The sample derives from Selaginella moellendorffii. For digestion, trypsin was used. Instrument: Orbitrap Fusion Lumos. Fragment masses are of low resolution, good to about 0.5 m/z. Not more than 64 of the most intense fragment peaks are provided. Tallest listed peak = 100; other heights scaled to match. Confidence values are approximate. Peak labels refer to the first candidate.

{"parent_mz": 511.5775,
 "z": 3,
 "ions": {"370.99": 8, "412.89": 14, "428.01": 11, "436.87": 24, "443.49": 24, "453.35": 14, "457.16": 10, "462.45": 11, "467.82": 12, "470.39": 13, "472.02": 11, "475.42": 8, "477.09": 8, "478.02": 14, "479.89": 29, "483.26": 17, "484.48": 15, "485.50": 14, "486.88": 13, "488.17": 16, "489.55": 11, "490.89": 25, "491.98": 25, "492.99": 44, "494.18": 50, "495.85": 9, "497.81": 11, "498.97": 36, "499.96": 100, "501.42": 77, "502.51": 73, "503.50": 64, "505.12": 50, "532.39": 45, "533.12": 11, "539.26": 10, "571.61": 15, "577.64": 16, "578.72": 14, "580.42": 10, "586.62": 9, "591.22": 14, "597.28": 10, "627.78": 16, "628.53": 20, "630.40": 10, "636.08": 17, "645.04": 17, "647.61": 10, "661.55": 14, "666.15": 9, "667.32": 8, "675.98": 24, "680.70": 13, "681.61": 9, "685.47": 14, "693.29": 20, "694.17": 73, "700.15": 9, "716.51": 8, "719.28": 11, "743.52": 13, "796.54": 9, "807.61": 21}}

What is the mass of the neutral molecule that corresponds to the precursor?
Neutral mass = 3 × (m/z − 1.00728) = 1531.711 Da.

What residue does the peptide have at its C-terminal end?
K = lysine.

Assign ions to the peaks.
475.42 y5; 470.39 b4; 436.87 b8++; 501.42 b9++; 580.42 b11++; 694.17 b14++; 532.39 y6 or y11++

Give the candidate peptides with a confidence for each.
RDPTSADEEGTGAVK
Confidence: 0.98

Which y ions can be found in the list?
y5.

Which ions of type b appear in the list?
b4, b8, b9, b11 and b14.

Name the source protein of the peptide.
Uncharacterized protein (SELMODRAFT_409983, D8RD33), residues 121 to 135.

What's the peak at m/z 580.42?
The identity of the m/z 580.42 peak is b11++: the first 11 residues (RDPTSADEEGT), charge 2+.